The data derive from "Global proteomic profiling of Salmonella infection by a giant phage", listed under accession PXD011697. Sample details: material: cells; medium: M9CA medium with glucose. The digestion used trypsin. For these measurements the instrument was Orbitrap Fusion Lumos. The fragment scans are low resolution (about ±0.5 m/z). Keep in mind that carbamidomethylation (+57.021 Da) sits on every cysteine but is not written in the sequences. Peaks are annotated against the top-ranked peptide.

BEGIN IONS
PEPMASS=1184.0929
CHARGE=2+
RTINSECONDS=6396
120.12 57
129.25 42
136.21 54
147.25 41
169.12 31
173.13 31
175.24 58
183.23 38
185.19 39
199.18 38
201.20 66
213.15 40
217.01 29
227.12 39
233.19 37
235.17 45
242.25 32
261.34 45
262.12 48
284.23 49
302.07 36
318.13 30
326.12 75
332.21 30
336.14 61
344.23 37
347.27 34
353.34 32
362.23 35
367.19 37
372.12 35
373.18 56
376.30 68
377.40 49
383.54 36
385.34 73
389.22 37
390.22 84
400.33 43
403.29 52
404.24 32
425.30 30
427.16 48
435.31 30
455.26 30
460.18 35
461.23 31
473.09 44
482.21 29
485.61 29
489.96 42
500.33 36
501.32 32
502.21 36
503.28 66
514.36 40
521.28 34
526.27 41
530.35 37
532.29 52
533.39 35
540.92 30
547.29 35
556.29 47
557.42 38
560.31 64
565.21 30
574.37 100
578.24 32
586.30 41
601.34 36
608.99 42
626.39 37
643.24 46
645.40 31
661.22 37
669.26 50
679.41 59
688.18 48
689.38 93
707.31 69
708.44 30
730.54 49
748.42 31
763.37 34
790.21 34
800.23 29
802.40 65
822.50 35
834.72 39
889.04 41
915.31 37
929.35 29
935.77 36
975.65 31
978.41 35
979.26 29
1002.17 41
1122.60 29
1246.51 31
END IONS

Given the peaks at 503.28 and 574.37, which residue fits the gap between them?
Gap 71.09: alanine (A), residue mass 71.04.

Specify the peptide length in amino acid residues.
Peptide length = 21 residues.

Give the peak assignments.
y1+ +K 147.25
y2+ +D 262.12
y3+ +Q 390.22
y4+ +L 503.28
y5+ +A 574.37
y6+ +D 689.38
y7+ +L 802.40
y11+ 1246.51
b2+ +TV 201.20
b4+ +TT 403.29
b3-H2O+ 284.23
b5-H2O+ 532.29
b7-H2O+ 748.42
a2+ 173.13
imm F 120.12

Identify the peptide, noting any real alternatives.
TVTTFSELELDESLLDALQDK
Chance of being right: 0.99

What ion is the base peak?
m/z 574.37 represents y5+, namely the last 5 residues (ALQDK), charge 1+.

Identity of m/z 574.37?
The signal at m/z 574.37 is annotated y5+: the last 5 residues (ALQDK), charge 1+.

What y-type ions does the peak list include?
y1, y2, y3, y4, y5, y6, y7 and y11.